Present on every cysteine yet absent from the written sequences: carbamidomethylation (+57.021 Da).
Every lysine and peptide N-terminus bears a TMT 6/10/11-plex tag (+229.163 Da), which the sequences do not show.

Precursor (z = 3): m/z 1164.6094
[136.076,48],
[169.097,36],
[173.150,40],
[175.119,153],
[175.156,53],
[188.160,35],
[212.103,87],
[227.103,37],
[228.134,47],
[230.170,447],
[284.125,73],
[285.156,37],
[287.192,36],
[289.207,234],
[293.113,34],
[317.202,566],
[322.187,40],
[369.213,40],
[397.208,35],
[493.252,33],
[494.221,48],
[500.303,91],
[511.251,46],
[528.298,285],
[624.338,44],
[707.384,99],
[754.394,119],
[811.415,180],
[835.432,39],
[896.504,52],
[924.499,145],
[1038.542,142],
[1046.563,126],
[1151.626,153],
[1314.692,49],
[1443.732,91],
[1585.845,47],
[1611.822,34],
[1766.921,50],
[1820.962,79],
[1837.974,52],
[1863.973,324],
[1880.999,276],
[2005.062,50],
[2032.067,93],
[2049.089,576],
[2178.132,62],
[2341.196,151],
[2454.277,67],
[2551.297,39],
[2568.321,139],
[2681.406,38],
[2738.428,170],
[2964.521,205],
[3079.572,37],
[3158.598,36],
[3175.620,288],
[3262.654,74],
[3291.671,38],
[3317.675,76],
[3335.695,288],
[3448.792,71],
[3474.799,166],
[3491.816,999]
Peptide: SPNPEGINIYEPAPPTGPTQRPLETLGNFR
Conf.: 99%
Modifications: only the fixed ones | Calculated mass: 3490.8048 Da | Precursor mass error: +0.5 ppm | Explained intensity: 87% | Protein: F-box only protein 50 (NCCRP1, Q6ZVX7) | Location: 108-137 | Organism: Homo sapiens | Precursor neutral mass: 3490.806 Da
Identified fragments:
175.119,y1+
322.187,y2+
493.252,y4+
707.384,y6+
1046.563,y9+
1585.845,y14+
1880.999,y17+
2049.089,y19+
2178.132,y20+
2341.196,y21+
2454.277,y22+
2568.321,y23+
2681.406,y24+
2738.428,y25+
2964.521,y27+
3175.620,y29+
317.202,b1+
528.298,b3+
754.394,b5+
811.415,b6+
924.499,b7+
1038.542,b8+
1151.626,b9+
1314.692,b10+
1443.732,b11+
1611.822,b13+
3317.675,b29+
835.432,y15-NH3++
1766.921,y16-NH3+
1863.973,y17-NH3+
2032.067,y19-NH3+
2551.297,y23-NH3+
3158.598,y29-NH3+
289.207,a1+
500.303,a3+
896.504,a7+
3491.816,precursor+
169.097,internal PA
212.103,internal PN
227.103,internal PE
228.134,internal IN
284.125,internal PEG
285.156,internal GIN
293.113,internal YE
397.208,internal PEGI
511.251,internal PEGIN
624.338,internal PEGINI
136.076,Y immonium
230.170,whole tag

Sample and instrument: The specimen is from Homo sapiens. Digestion protease: trypsin. Spectrometer: Q Exactive HF-X. Note that fragments of known charge are reported as if singly charged.